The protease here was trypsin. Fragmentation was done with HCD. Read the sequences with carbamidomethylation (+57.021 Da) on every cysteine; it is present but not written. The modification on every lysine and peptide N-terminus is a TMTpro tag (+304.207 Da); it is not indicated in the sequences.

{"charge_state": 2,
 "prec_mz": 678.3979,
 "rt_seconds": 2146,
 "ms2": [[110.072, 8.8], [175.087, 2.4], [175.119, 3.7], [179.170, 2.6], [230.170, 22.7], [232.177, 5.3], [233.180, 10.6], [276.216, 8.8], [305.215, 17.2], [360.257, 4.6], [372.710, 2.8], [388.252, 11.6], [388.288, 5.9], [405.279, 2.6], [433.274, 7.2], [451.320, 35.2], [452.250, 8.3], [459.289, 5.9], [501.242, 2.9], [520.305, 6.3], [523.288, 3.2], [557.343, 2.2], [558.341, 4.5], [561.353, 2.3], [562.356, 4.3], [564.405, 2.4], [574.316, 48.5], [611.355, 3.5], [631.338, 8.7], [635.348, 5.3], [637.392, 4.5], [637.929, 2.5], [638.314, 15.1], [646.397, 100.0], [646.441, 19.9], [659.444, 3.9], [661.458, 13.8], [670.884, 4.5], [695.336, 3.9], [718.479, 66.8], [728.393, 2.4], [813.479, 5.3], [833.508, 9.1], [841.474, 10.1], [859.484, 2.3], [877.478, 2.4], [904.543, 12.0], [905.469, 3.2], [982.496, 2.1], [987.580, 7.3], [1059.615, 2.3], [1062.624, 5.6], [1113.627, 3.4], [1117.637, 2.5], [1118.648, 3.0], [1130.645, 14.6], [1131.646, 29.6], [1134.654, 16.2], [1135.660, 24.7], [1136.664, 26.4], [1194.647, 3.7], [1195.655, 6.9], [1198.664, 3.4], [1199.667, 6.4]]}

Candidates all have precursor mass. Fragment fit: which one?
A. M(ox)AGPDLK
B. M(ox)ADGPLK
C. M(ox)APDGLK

M(ox)ADGPLK, listed as B. Matching the b and y ions to the spectrum gives 7 for A, 11 for B and 7 for C.

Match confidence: 99%
Ions assigned:
* 451.320 = y1
* 564.405 = y2
* 661.458 = y3
* 718.479 = y4
* 833.508 = y5
* 904.543 = y6
* 452.250 = b1
* 523.288 = b2
* 638.314 = b3
* 695.336 = b4
* 905.469 = b6
* 459.289 = b2-CH4SO
* 574.316 = b3-CH4SO
* 631.338 = b4-CH4SO
* 728.393 = b5-CH4SO
* 841.474 = b6-CH4SO
* 877.478 = a6
* 646.397 = parent-CH4SO 2+
* 305.215 = whole tag